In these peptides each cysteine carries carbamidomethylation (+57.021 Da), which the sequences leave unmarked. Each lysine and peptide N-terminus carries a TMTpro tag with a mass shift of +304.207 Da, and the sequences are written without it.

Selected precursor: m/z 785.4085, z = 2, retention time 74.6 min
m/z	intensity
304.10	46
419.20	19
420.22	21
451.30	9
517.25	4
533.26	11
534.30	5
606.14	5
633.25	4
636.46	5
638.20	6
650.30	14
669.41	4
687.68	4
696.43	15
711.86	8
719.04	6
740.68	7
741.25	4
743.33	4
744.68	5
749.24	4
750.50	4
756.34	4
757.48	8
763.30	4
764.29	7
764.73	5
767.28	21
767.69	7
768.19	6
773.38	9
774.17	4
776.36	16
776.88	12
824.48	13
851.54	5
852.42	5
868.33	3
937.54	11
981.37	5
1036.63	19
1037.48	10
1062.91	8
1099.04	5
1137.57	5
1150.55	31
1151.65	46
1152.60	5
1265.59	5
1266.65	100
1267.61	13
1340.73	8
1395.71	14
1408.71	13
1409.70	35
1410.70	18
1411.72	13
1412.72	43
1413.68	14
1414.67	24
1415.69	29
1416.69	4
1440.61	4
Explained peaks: 304.10 = y2, 419.20 = y3, 420.22 = b1, 517.25 = y4-17, 533.26 = b2, 633.25 = y5, 696.43 = b3, 776.36 = prec-18^2, 824.48 = b4, 937.54 = b5, 1036.63 = b6, 1037.48 = y8, 1150.55 = y9, 1151.65 = b7, 1152.60 = b7+i, 1266.65 = b8, 1267.61 = b8+i, 1395.71 = b9
Assignment: DLYQLVDDER (0.99)
Mods: only the fixed ones
Bond coverage: 9 of 9
From protein: 5'-3' exonuclease (KY5_1422, A0A291Q3U6)
Position in protein: 141-150
Organism: Streptomyces formicae
Observed mass: 1568.802 Da

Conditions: Biological source: Streptomyces formicae. The digesting enzyme was trypsin. Mass spectrometer Orbitrap Eclipse, fragmentation CID. Low-resolution MS/MS; allow 0.5 m/z on fragment masses.